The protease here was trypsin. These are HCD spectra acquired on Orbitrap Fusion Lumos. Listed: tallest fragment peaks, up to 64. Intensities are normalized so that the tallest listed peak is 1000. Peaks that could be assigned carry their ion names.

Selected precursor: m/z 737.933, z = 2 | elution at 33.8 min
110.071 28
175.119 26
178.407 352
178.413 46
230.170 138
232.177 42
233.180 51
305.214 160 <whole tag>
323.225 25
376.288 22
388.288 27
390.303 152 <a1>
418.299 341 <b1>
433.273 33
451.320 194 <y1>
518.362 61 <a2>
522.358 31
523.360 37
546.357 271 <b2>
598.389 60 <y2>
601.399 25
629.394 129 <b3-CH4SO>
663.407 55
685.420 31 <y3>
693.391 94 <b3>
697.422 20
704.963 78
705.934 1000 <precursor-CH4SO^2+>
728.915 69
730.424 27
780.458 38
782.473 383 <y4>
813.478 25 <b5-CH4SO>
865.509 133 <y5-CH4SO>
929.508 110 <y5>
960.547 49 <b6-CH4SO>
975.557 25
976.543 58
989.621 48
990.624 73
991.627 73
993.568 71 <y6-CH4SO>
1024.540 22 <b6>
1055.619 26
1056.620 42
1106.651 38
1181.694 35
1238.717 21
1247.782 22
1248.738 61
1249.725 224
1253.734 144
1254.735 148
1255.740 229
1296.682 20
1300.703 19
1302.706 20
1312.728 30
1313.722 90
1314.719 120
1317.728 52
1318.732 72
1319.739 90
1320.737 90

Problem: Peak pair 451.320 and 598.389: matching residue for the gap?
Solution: Delta = 147.069; match: phenylalanine (F) (residue mass 147.068).

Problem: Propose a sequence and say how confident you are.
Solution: (+304.21)-LQM(+15.99)PSFK(+304.21) (very strong)